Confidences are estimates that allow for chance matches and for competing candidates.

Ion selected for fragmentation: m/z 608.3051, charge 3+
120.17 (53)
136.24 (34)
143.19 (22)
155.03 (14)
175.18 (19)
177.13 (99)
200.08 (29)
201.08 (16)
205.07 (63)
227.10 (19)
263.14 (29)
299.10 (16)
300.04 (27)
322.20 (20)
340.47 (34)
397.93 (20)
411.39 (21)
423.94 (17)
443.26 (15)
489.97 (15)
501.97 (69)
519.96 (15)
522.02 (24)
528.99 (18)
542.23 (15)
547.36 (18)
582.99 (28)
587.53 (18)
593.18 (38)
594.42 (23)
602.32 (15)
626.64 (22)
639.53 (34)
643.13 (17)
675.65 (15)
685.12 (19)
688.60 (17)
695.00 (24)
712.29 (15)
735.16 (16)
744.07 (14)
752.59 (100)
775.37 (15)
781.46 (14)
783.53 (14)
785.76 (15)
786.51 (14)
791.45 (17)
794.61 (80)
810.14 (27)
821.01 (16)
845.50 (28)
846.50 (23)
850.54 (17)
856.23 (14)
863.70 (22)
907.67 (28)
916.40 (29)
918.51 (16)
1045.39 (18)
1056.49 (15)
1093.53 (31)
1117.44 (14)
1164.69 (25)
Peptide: GFDPEIADALGEAYAKR
Confidence: 99%
Also possible: none found
PTMs: none
Calculated mass: 1821.8897 Da
Mass error: +2.1 ppm
Matched intensity: 49%
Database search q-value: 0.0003
Stretches of unproven order: G1-F2, P4-E5, G11-K16
Ion assignments:
175.18  y1
794.61  y7
397.93  y7 2+
907.67  y8
489.97  y9 2+
1093.53  y10
547.36  y10 2+
1164.69  y11
582.99  y11 2+
639.53  y12 2+
752.59  y14 2+
501.97  y14 3+
810.14  y15 2+
205.07  b2
845.50  b8
916.40  b9
177.13  a2
120.17  imm(F)
136.24  imm(Y)

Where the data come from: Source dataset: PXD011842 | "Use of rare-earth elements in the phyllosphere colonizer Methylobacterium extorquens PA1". The sample originates from Methylorubrum extorquens PA1. Conditions of this sample: strain: PA1; material: bacterial cells. The protein sample was treated with trypsin for digestion. For these measurements the instrument was Orbitrap Fusion and fragmentation was done by HCD. Expect fragment mass errors of up to 0.5 m/z.